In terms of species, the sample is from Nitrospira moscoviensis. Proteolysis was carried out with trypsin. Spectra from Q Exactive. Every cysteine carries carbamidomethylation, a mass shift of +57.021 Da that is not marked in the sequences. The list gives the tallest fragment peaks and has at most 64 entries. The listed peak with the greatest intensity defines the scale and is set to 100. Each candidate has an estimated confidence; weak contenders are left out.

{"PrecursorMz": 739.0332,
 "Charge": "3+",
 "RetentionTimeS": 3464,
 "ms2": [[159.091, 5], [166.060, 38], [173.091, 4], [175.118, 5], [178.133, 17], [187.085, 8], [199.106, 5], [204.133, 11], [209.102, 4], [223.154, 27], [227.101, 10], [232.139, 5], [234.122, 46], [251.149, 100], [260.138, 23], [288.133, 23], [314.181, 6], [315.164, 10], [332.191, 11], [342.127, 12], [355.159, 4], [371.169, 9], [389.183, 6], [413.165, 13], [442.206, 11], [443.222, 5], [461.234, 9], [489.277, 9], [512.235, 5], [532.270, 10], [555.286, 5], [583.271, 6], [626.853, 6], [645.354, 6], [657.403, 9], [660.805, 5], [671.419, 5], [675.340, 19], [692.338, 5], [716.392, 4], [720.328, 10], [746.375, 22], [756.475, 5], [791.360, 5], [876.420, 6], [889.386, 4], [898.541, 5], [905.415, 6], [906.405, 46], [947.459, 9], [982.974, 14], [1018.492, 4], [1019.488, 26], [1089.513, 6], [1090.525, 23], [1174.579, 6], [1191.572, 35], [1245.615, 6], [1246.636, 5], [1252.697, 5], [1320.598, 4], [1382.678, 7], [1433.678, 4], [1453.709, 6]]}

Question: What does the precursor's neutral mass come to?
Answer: Multiplying (m/z − 1.00728) by 3 gives a neutral mass of 2214.078 Da.

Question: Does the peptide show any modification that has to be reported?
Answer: The answer is no.

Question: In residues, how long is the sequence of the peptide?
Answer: Length: 21 residues.

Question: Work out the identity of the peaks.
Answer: y2 +GK = 204.133 | y3 +Q = 332.191 | y4 +E = 461.234 | y5 +A = 532.270 | y6 +L = 645.354 | y7 +A = 716.392 | y8 +C = 876.420 | y9 +A = 947.459 | y11 +NL = 1174.579 | y12 +A = 1245.615 | y13 +H = 1382.678 | y14 +A = 1453.709 | y19++ = 982.974 | b2 +LH = 251.149 | y3-H2O = 314.181 | y3-NH3 = 315.164 | y4-H2O = 443.222 | a2 = 223.154 | int. PED = 342.127 | int. PEDA = 413.165 | int. PEDAV = 512.235 | int. PEDAVA = 583.271

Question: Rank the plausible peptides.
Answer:
#1 LHPEDAVAHANLACALAEQGK (high)
Probably mixed in: TWTALCAGESGIGR/2 at m/z 739.85, with y1 = 175.118 | y2 = 232.139 | b2 = 288.133 | b3 = 389.183 | y5 = 489.277 | y7 = 675.340 | y8 = 746.375 | y9 = 906.405 | y10 = 1019.488 | y11 = 1090.525 | y12 = 1191.572